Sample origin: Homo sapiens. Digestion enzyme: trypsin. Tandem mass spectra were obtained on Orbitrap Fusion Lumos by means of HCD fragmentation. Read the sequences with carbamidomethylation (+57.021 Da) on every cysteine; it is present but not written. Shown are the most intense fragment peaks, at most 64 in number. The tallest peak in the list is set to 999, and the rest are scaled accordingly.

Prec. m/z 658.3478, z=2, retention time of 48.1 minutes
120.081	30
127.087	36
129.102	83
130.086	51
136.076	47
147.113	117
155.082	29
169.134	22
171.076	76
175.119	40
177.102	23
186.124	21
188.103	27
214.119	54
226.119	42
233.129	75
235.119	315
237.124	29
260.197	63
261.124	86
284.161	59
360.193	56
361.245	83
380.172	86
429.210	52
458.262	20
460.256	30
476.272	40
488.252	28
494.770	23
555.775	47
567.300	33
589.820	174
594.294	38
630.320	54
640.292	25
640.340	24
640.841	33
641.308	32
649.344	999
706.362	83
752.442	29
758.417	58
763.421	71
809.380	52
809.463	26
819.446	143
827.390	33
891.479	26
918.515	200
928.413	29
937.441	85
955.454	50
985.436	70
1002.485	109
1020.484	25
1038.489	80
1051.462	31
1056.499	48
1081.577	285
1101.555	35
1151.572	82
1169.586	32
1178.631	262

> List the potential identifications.
HPYVLTEDTLK [99%]

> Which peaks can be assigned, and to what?
147.113: y1, 260.197: y2, 361.245: y3, 476.272: y4, 706.362: y6, 819.446: y7, 918.515: y8, 1081.577: y9, 1178.631: y10, 589.820: y10++, 235.119: b2, 955.454: b8, 1056.499: b9, 1169.586: b10, 129.102: y1-H2O, 130.086: y1-NH3, 458.262: y4-H2O, 380.172: b3-H2O, 937.441: b8-H2O, 1038.489: b9-H2O, 1151.572: b10-H2O, 649.344: precursor-H2O++, 233.129: int. PY-CO, 261.124: int. PY, 360.193: int. PYV, 136.076: Y immonium

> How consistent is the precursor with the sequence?
The calculated m/z is 658.3483, so the error is -0.7 ppm.

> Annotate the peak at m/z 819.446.
That's y7 at m/z 819.446, in other words the last 7 residues (LTEDTLK), charge 1+.

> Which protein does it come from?
Collagen alpha-3(VI) chain (COL6A3, P12111), residues 1921 to 1931.